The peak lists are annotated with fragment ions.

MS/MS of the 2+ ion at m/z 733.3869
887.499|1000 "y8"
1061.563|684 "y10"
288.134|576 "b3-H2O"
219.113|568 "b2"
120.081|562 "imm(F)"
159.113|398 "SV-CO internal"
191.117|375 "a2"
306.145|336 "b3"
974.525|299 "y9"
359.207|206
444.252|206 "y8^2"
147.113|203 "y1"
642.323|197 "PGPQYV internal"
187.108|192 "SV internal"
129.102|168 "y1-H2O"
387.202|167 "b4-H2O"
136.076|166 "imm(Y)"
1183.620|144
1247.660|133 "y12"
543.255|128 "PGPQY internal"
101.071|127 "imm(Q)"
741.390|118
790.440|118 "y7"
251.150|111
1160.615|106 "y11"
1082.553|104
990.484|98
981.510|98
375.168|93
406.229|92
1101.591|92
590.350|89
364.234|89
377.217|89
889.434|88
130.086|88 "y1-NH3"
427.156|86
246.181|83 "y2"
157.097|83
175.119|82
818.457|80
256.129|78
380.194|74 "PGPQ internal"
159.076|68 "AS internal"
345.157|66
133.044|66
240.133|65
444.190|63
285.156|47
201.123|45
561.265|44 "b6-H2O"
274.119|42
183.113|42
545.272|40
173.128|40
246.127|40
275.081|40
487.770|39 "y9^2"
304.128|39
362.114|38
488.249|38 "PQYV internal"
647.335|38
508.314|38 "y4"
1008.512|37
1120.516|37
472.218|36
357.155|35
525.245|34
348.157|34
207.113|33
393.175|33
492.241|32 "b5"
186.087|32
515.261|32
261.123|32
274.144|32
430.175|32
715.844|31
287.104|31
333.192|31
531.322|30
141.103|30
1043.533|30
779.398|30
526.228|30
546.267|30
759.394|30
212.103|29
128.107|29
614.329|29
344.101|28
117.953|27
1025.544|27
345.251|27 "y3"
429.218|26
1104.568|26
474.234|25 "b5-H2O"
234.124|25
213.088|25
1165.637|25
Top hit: FASVSSPGPQYVVK
Confidence in the match: confident, 99%
Theoretical neutral mass: 1464.7613 Da | Share of listed intensity explained: 66% | Bonds covered: 10 of 13 | Protein: Uncharacterized protein (TRIADDRAFT_33050, B3SC03) | Residues: 47-60 | Observed mass: 1464.759 Da | Order not shown by the fragments: F1-A2, G8-Q10

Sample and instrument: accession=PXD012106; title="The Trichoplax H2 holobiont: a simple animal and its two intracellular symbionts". Sample organism: Trichoplax sp. H2. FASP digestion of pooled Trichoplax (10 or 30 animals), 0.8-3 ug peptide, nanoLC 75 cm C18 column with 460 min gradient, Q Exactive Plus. The sample: material: whole animals. Protease used: trypsin. Tandem mass spectra were obtained by HCD.